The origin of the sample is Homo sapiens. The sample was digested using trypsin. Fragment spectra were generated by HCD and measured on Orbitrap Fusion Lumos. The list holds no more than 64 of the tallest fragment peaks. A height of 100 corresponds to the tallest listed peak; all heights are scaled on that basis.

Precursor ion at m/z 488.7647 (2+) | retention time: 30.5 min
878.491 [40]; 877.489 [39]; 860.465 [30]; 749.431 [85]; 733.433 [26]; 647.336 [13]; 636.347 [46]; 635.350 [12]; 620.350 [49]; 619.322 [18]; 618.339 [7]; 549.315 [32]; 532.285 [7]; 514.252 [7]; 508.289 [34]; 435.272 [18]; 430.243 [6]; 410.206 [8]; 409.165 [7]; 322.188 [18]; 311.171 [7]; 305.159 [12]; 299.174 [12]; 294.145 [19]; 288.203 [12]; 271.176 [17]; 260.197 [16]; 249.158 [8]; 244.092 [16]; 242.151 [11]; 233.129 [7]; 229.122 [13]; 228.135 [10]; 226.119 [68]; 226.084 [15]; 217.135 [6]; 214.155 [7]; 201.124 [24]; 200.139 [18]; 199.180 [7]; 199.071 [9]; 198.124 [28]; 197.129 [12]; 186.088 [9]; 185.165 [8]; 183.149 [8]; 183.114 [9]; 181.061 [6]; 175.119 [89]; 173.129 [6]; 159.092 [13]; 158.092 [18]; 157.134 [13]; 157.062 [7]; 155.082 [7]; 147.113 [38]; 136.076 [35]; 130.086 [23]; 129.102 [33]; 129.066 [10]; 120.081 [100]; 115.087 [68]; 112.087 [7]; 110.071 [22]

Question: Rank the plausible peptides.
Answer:
  ENLANIFR | 0.99

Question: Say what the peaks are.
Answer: 175.119: y1+, 322.188: y2+, 435.272: y3+, 549.315: y4+, 620.350: y5+, 733.433: y6+, 244.092: b2+, 158.092: y1-NH3+, 305.159: y2-NH3+, 532.285: y4-NH3+, 226.084: b2-H2O+, 410.206: b4-H2O+, 299.174: internal NLA, 112.087: imm. R-NH3, 120.081: imm. F

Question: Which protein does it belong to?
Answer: Lipopolysaccharide-responsive and beige-like anchor protein (LRBA, P50851), residues 930 to 937.

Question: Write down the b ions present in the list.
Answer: b2.